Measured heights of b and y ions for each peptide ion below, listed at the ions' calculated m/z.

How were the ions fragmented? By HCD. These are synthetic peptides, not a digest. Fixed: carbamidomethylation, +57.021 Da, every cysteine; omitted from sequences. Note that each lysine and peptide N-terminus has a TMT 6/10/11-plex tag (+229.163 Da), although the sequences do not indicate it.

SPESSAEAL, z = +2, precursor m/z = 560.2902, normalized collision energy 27
988.478 : 29 b8+
917.441 : 100 b7+
788.399 : 60 b6+
717.362 : 46 b5+
630.330 : 18 b4+
543.298 : 14 b3+
203.139 : 64 y2+
132.102 : 21 y1+

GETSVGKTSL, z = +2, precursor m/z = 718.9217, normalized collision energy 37
1150.652 : 13 y9+
1021.609 : 34 y8+
920.561 : 32 y7+
833.529 : 27 y6+
760.404 : 29 b6+
734.461 : 100 y5+
703.382 : 71 b5+
677.440 : 26 y4+
653.374 : 61 b9++
609.858 : 71 b8++
604.314 : 80 b4+
559.335 : 91 b7++
517.282 : 47 b3+
416.234 : 97 b2+
287.192 : 42 b1+
219.134 : 4 y2+

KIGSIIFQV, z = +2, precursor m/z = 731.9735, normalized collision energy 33
1217.802 : 9 b7+
1070.734 : 16 b6+
957.650 : 13 b5+
844.566 : 6 b4+
757.534 : 2 b3+
700.512 : 3 b2+
673.434 : 62 b8++
609.405 : 69 b7++
587.428 : 7 b1+
535.871 : 100 b6++
479.328 : 58 b5++
422.786 : 14 b4++
393.213 : 8 y3+
246.145 : 12 y2+

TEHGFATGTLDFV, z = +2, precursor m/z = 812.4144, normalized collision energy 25
1359.674 : 3 b11+
1244.647 : 2 b10+
1131.563 : 2 b9+
1030.516 : 2 b8+
973.494 : 4 b7+
872.446 : 8 b6+
801.409 : 5 b5+
753.875 : 29 b12++
752.383 : 2 y7+
680.341 : 100 b11++
654.341 : 1 b4+
622.827 : 8 b10++
597.319 : 4 b3+
566.285 : 15 b9++
515.761 : 3 b8++
493.266 : 1 y4+
487.251 : 3 b7++
436.727 : 3 b6++
265.155 : 5 y2+

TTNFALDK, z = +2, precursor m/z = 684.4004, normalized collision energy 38
1037.583 : 5 y7+
992.525 : 13 b7+
936.535 : 4 y6+
877.498 : 6 b6+
822.492 : 6 y5+
764.414 : 16 b5+
693.377 : 15 b4+
675.424 : 15 y4+
604.387 : 12 y3+
546.308 : 20 b3+
491.303 : 17 y2+
432.266 : 13 b2+
376.276 : 100 y1+
331.218 : 32 b1+

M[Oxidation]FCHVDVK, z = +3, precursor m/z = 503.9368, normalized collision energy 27
821.364 : 7 b4+
689.440 : 22 y4+
684.305 : 10 b3+
590.371 : 85 y3+
567.767 : 5 b7++
524.274 : 3 b2+
518.233 : 40 b6++
493.768 : 1 y6++
475.344 : 36 y2+
460.720 : 40 b5++
413.753 : 11 y5++
411.185 : 100 b4++
377.206 : 1 b1+
376.276 : 25 y1+
345.223 : 3 y4++

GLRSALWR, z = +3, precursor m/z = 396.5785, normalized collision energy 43
714.446 : 4 b5+
643.409 : 6 b4+
632.352 : 37 y5+
545.319 : 22 y4+
474.282 : 30 y3+
451.272 : 3 y7++
414.269 : 8 b6++
400.276 : 89 b2+
394.730 : 2 y6++
361.198 : 44 y2+
357.727 : 24 b5++
322.208 : 21 b4++
287.192 : 64 b1+
278.692 : 28 b3++
237.645 : 1 y3++
175.119 : 100 y1+

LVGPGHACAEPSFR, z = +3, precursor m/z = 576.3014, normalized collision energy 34
1131.500 : 2 y10+
1074.479 : 1 y9+
937.420 : 33 y8+
866.383 : 37 y7+
861.514 : 1 b7+
790.477 : 5 b6+
706.352 : 27 y6+
692.825 : 3 y13++
653.418 : 94 b5+
643.291 : 4 y12++
635.315 : 14 y5+
614.780 : 4 y11++
611.316 : 16 b10++
596.397 : 3 b4+
546.795 : 9 b9++
537.743 : 12 y9++
511.276 : 22 b8++
506.272 : 69 y4+
499.344 : 37 b3+
442.323 : 20 b2+
433.695 : 2 y7++
431.261 : 37 b7++
409.219 : 3 y3+
395.742 : 100 b6++
343.254 : 17 b1+
322.187 : 2 y2+
175.119 : 21 y1+

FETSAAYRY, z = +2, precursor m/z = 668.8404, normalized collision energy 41
960.442 : 17 y8+
836.435 : 70 b6+
831.400 : 23 y7+
765.398 : 100 b5+
730.352 : 12 y6+
694.361 : 96 b4+
643.320 : 10 y5+
607.329 : 27 b3+
572.283 : 7 y4+
506.281 : 46 b2+
377.239 : 35 b1+
338.182 : 15 y2+
322.164 : 14 y5++
182.081 : 9 y1+